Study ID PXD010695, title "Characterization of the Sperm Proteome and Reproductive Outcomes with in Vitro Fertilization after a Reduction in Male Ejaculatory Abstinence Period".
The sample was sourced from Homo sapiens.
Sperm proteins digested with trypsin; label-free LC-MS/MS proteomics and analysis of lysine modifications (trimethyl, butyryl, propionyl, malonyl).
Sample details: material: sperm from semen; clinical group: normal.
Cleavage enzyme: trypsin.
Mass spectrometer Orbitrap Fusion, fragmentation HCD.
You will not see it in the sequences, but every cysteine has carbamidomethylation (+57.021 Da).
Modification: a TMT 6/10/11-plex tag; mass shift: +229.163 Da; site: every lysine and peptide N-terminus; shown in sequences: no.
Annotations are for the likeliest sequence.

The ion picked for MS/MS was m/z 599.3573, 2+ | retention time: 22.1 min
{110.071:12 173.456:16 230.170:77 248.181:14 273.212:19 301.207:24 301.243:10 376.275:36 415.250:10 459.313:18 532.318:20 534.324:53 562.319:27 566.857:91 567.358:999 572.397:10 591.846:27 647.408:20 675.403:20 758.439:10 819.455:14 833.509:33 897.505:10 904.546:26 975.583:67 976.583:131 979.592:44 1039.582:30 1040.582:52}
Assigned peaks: precursor-CH4SO++ = 567.358, tag ion = 230.170, a4 = 534.324, y1 = 376.275, y6-CH4SO = 833.509, b4 = 562.319, b1 = 301.207, b5 = 675.403, a5 = 647.408, a1 = 273.212, y2-CH4SO = 459.313, y3-CH4SO = 572.397, b3 = 415.250, y6 = 897.505, b6-CH4SO = 758.439
Top candidate: AGGFLM[+15.9949]K
Estimated probability: 90%
Close rivals: nothing close
PTMs: oxidation on M6
Chemical formula: C49[13C]8H94N10[15N]2O13S
Intensity explained: 71%
Organism: Homo sapiens
Order not shown by the fragments: none